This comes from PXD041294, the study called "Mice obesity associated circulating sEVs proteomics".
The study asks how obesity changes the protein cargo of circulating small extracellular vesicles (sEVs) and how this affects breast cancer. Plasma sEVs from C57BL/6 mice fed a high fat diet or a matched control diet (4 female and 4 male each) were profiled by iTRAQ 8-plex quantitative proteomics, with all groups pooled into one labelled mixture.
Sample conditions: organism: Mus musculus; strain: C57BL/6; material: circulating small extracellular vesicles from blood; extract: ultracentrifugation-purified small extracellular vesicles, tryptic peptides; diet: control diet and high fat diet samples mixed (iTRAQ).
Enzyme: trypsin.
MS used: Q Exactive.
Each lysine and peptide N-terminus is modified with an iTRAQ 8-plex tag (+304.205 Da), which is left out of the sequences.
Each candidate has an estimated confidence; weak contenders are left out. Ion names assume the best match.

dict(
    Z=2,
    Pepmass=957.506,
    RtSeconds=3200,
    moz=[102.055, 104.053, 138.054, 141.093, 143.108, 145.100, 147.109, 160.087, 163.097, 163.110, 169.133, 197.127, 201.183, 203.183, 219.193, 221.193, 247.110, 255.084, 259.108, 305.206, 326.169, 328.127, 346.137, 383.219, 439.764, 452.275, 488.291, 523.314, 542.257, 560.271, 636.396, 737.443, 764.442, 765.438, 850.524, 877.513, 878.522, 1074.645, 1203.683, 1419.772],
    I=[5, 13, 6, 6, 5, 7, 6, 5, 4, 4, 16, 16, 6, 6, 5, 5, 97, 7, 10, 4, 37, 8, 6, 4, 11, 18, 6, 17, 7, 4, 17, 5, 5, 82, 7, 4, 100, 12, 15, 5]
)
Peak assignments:
- 247.110: y2 +PM
- 452.275: b1 +F
- 523.314: b2 +A
- 636.396: b3 +L
- 765.438: b4 +E
- 878.522: b5 +I
- 1074.645: b7 +PV
- 1203.683: b8 +E
- 1419.772: b10-H2O
- 737.443: a4
- 850.524: a5
- 169.133: int PV-CO
- 197.127: int PV
- 326.169: int PVE
- 560.271: int PVEFS
- 102.055: imm. E
- 104.053: imm. M
ID: FALEIPVEFSMVPM, confident, 99%
Elemental formula: C83[13C]7H140N17[15N]O23S2
Calculated monoisotopic mass: 1912.9985 Da
Matched intensity: 77%
Bonds covered: 8 of 13
Specificity: one end was not made by the enzyme
Order not shown by the fragments: P6-V7, F9-V12, P13-M14